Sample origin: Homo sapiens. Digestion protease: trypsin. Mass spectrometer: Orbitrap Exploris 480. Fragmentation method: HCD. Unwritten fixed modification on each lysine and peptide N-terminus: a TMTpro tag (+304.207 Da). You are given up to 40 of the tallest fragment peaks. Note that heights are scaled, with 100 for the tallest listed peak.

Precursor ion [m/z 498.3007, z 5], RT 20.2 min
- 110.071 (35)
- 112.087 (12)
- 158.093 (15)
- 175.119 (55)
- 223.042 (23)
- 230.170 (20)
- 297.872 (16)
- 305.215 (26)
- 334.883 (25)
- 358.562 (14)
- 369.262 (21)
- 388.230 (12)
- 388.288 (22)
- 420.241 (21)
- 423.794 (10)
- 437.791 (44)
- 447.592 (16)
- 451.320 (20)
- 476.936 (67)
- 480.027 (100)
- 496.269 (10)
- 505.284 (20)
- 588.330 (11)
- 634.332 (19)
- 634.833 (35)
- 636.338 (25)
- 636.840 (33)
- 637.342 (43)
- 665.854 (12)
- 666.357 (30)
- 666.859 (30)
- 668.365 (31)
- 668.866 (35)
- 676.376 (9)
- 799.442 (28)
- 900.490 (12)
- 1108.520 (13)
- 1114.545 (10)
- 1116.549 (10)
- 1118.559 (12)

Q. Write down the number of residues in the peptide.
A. 11 residues long.

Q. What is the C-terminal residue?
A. Lysine, i.e. K.

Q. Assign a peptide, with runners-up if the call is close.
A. {"KHQAAMEKEAK": "99%"}

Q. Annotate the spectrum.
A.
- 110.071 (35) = Imm-H
- 112.087 (12) = unassigned
- 158.093 (15) = unassigned
- 175.119 (55) = unassigned
- 223.042 (23) = unassigned
- 230.170 (20) = unassigned
- 297.872 (16) = unassigned
- 305.215 (26) = cleaved tag
- 334.883 (25) = b3 3+
- 358.562 (14) = b4 3+
- 369.262 (21) = b1 2+
- 388.230 (12) = unassigned
- 388.288 (22) = unassigned
- 420.241 (21) = unassigned
- 423.794 (10) = unassigned
- 437.791 (44) = b2 2+
- 447.592 (16) = unassigned
- 451.320 (20) = y1
- 476.936 (67) = unassigned
- 480.027 (100) = unassigned
- 496.269 (10) = unassigned
- 505.284 (20) = unassigned
- 588.330 (11) = unassigned
- 634.332 (19) = unassigned
- 634.833 (35) = unassigned
- 636.338 (25) = unassigned
- 636.840 (33) = unassigned
- 637.342 (43) = unassigned
- 665.854 (12) = unassigned
- 666.357 (30) = unassigned
- 666.859 (30) = unassigned
- 668.365 (31) = unassigned
- 668.866 (35) = unassigned
- 676.376 (9) = unassigned
- 799.442 (28) = unassigned
- 900.490 (12) = unassigned
- 1108.520 (13) = unassigned
- 1114.545 (10) = unassigned
- 1116.549 (10) = unassigned
- 1118.559 (12) = unassigned

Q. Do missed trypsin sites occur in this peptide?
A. 2 found, after K1 and K8.

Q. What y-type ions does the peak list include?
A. y1.